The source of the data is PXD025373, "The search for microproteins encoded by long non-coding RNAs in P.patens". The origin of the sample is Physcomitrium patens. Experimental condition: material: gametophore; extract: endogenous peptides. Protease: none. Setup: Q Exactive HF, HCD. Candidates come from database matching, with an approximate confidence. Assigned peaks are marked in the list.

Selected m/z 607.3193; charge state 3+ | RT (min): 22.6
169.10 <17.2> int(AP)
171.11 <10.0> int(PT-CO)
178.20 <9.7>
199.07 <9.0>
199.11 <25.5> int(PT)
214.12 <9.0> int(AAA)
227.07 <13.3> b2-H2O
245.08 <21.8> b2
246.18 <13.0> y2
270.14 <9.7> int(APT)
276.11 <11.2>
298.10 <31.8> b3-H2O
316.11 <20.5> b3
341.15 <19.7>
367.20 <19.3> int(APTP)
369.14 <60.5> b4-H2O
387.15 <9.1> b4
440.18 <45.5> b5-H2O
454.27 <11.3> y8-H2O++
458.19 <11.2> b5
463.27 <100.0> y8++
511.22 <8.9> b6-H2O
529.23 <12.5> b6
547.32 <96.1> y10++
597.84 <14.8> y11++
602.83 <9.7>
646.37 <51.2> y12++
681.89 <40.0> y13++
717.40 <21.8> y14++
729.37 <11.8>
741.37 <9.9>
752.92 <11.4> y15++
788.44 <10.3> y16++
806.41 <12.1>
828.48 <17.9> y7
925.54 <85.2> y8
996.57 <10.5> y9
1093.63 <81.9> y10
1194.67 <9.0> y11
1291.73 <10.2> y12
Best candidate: EDAAAAPTPAPPVEKEVK
Confidence: confident
Theoretical neutral mass: 1818.9363 Da
Error: -0.1 ppm
Explained intensity: 91%
Backbone bonds with an ion: 11 of 17
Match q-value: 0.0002
Source protein: Uncharacterized protein (LOC112275967, A0A2K1IKE2)
Position in protein: 51-68